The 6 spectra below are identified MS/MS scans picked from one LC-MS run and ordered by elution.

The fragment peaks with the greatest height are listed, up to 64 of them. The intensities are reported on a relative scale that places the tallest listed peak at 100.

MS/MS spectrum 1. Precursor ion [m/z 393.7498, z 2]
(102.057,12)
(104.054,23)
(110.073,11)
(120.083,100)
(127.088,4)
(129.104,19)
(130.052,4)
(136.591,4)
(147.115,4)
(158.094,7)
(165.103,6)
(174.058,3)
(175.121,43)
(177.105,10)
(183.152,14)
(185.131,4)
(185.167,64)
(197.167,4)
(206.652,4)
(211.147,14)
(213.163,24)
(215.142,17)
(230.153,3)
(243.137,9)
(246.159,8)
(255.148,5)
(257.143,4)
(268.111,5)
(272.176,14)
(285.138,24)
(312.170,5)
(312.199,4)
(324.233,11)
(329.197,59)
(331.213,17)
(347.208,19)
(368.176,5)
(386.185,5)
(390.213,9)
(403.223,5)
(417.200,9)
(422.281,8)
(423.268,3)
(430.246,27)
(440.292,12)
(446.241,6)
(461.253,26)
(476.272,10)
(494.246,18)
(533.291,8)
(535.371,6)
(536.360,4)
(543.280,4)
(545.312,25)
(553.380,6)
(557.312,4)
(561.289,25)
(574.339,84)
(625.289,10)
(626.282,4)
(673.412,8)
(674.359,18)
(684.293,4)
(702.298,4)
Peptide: LVLATNR - 99%
Error: +11.6 ppm; Intensity explained: 29%; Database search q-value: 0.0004; Measured neutral mass: 785.485 Da; Order taken from the database: T5-N6
Fragment matches:
* 158.09 = y1-NH3
* 175.12 = y1
* 185.17 = a2
* 213.16 = b2
* 390.21 = y3
* 461.25 = y4
* 557.31 = y5-NH3
* 574.34 = y5
* 673.41 = y6

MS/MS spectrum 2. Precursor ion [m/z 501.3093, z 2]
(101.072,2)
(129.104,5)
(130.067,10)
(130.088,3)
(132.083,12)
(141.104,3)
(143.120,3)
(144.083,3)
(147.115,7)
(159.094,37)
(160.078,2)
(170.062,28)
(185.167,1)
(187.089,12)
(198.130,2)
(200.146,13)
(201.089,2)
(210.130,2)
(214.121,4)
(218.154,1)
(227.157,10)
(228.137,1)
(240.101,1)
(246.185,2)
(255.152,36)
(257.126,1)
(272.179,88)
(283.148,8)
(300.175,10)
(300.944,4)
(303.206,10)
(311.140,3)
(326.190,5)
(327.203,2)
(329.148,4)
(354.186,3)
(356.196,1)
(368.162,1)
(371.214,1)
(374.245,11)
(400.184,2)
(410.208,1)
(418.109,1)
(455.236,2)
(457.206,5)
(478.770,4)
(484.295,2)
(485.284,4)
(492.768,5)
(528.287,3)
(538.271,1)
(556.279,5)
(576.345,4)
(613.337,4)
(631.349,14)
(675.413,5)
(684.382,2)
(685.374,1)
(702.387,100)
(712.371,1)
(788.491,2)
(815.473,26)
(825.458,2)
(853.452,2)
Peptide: GGVIVTSAVAK - 90%
Error: +12.3 ppm; Intensity explained: 6%; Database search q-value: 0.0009; Measured neutral mass: 1000.604 Da; Order taken from the database: G1-V3, T6-V9
Fragment matches:
* 129.10 = y1-H2O
* 130.09 = y1-NH3
* 147.12 = y1
* 214.12 = b3
* 218.15 = y2
* 327.20 = b4
* 576.35 = y6
* 675.41 = y7
* 788.49 = y8
Likely co-fragmented peptide: WIAEQAGVK [z=2] - y2 246.19, b2 300.18, y3 303.21, b3 371.21, y4 374.25, y6 631.35, y7 702.39, y8 815.47

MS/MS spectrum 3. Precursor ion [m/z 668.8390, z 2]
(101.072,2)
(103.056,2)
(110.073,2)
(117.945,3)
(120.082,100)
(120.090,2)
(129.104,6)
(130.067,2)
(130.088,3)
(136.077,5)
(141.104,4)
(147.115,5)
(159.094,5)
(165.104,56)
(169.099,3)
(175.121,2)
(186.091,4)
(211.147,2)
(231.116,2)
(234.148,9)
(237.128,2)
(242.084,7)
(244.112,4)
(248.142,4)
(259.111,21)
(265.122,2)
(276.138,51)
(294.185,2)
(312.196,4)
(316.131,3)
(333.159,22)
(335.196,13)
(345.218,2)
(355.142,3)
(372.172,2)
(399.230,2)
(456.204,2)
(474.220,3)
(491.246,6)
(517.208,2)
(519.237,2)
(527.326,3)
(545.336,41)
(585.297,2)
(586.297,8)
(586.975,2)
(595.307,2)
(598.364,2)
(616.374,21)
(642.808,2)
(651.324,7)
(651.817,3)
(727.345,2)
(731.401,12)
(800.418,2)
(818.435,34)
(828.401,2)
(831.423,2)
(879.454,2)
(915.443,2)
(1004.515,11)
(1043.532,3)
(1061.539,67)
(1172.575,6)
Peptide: FQGWSDAPLTSK - 99%
Error: +13.1 ppm; Intensity explained: 80%; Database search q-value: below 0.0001; Measured neutral mass: 1335.663 Da; Order taken from the database: P8-L9
Fragment matches:
* 101.07 = Imm-Q
* 120.08 = Imm-F
* 129.10 = y1-H2O
* 130.09 = y1-NH3
* 141.10 = AP-CO internal
* 147.12 = y1
* 159.09 = Imm-W
* 169.10 = AP internal
* 186.09 = QG internal
* 211.15 = PL internal
* 234.15 = y2
* 244.11 = GW internal
* 248.14 = a2
* 259.11 = b2-NH3
* 276.14 = b2
* 294.19 = PLT-H2O internal
* 312.20 = PLT internal
* 316.13 = b3-NH3
* 333.16 = b3
* 335.20 = y3
* 372.17 = QGW internal
* 399.23 = PLTS internal
* 491.25 = a4
* 519.24 = b4
* 527.33 = y5-H2O
* 545.34 = y5
* 586.30 = y11-H2O++
* 595.31 = y11++
* 598.36 = y6-H2O
* 616.37 = y6
* 731.40 = y7
* 800.42 = y8-H2O
* 818.44 = y8
* 1004.52 = y9
* 1043.53 = y10-H2O
* 1061.54 = y10
* 1172.58 = y11-NH3

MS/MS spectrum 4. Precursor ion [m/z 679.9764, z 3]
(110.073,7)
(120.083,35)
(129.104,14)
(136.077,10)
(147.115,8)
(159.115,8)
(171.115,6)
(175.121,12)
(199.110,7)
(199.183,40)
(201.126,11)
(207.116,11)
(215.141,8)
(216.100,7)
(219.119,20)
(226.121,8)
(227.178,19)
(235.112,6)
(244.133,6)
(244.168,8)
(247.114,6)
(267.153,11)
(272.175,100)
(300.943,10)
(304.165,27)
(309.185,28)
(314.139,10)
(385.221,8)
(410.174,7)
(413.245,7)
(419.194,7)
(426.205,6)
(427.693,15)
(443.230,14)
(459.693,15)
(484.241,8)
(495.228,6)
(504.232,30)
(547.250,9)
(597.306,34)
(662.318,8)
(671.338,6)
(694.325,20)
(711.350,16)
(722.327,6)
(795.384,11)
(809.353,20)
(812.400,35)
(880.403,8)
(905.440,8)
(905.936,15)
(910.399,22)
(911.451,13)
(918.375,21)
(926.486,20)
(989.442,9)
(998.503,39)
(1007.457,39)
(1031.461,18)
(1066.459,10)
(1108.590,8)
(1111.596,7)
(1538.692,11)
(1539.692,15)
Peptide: M(+15.99)VEEHFELPTDFQDER - 99%
Error: +14.1 ppm; Intensity explained: 33%; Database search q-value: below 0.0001; Measured neutral mass: 2036.907 Da; Order taken from the database: M1-V2, E3-E7
Fragment matches:
* 110.07 = Imm-H
* 120.08 = Imm-F
* 175.12 = y1
* 219.12 = a2
* 247.11 = b2
* 304.17 = y2
* 314.14 = PTD internal
* 419.19 = y3
* 459.69 = b7++
* 495.23 = y8-H2O++
* 504.23 = y8++
* 547.25 = y4
* 694.33 = y5
* 809.35 = y6
* 910.40 = y7
* 918.38 = b7
* 989.44 = y8-H2O
* 1007.46 = y8
* 1031.46 = b8

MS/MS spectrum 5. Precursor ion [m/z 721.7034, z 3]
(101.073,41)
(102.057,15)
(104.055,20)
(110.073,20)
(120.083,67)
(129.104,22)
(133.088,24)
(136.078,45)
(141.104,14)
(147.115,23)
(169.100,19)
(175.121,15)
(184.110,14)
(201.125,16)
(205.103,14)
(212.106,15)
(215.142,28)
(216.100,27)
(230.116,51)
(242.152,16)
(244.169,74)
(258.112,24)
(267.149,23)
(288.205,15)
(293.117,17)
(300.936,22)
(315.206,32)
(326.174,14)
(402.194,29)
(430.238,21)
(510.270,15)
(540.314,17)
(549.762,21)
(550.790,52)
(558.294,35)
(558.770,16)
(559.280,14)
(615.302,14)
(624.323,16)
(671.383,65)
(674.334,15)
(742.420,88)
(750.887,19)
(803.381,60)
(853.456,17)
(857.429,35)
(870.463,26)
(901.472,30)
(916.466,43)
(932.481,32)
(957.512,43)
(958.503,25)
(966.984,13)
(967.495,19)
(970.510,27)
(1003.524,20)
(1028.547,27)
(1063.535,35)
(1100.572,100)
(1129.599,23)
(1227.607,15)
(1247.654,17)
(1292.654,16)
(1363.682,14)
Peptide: VRGDVM(+15.99)EIFPASEDELALR - 90%
Error: +9.5 ppm; Intensity explained: 31%; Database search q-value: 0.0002; Measured neutral mass: 2162.088 Da; Order taken from the database: V1-M6, S12-A17
Fragment matches:
* 102.06 = Imm-E
* 104.06 = Imm-M
* 120.08 = Imm-F
* 175.12 = y1
* 288.21 = y2
* 402.19 = b7++
* 510.27 = b5-NH3
* 550.79 = y10++
* 624.32 = y11++
* 674.33 = b6
* 803.38 = b7
* 916.47 = b8
* 932.48 = y8
* 1003.52 = y9
* 1063.54 = b9
* 1100.57 = y10
* 1247.65 = y11
Likely co-fragmented peptide: AGTMTTVHAYTASQALQDAPK [z=3] - y1 147.12, b3 230.12, y2 244.17, y3 315.21, y4 430.24, y5 558.29, y6 671.38, y7 742.42, y9 957.51, y10 1028.55, y11 1129.60

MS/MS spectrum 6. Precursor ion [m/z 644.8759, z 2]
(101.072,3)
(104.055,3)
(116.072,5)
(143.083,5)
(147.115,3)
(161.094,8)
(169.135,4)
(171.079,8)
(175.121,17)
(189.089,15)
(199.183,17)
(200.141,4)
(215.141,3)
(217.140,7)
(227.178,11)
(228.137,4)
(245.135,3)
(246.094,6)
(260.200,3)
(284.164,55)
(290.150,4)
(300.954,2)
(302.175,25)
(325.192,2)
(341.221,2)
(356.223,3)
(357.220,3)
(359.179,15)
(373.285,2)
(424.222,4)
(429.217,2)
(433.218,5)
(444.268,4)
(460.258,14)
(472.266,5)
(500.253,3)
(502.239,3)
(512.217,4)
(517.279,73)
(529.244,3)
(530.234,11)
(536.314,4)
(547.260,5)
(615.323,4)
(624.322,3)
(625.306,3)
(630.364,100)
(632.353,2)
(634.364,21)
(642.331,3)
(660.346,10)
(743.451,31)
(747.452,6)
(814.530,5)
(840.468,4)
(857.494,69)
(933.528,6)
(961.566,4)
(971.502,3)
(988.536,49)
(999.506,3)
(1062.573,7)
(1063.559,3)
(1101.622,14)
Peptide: ILEWLPINYK - 90%
Error: +11.3 ppm; Intensity explained: 11%; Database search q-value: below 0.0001; Measured neutral mass: 1287.737 Da; Order taken from the database: P6-I7, N8-Y9
Fragment matches:
* 147.12 = y1
* 199.18 = a2
* 227.18 = b2
* 356.22 = b3
* 424.22 = y3
* 634.36 = y5
* 747.45 = y6
* 933.53 = y7
* 961.57 = b8-H2O
* 1062.57 = y8
Likely co-fragmented peptide: STLMNIIGGLDR [z=2] - y1 175.12, b2 189.09, y2 290.15, b3 302.18, b4 433.22, y4 460.26, y5 517.28, b5 547.26, y6 630.36, b6 660.35, y7 743.45, y8 857.49, y9 988.54, y10 1101.62

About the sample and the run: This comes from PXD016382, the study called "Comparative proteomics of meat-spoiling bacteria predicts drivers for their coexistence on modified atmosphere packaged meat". Sample details: material: bacterial cells; medium: meat simulation medium; time: exponential growth phase. For digestion, trypsin was used. The fragmentation method was HCD, and the measurements were made on Q Exactive HF-X.